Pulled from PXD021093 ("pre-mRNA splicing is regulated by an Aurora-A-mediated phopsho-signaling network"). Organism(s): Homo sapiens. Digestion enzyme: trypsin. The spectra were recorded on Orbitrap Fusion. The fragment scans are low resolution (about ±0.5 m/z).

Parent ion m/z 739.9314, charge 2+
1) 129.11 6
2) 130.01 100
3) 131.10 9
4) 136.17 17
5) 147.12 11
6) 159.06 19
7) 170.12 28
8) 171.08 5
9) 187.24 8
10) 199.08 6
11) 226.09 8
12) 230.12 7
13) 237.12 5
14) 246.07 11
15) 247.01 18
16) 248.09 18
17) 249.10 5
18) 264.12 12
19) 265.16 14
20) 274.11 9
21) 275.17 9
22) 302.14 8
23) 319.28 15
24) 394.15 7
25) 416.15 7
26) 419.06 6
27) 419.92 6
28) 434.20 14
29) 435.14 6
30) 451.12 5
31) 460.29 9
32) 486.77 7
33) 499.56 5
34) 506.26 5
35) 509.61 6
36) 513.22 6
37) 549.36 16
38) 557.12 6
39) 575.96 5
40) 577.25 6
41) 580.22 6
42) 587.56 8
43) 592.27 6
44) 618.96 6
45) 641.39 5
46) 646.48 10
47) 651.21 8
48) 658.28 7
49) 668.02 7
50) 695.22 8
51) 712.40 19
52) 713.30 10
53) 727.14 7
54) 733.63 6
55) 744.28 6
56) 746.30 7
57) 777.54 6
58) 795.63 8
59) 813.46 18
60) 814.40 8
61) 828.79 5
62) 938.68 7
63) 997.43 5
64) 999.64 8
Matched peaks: nothing assigned
First choice: no peptide assigned
Observed mass: 1477.848 Da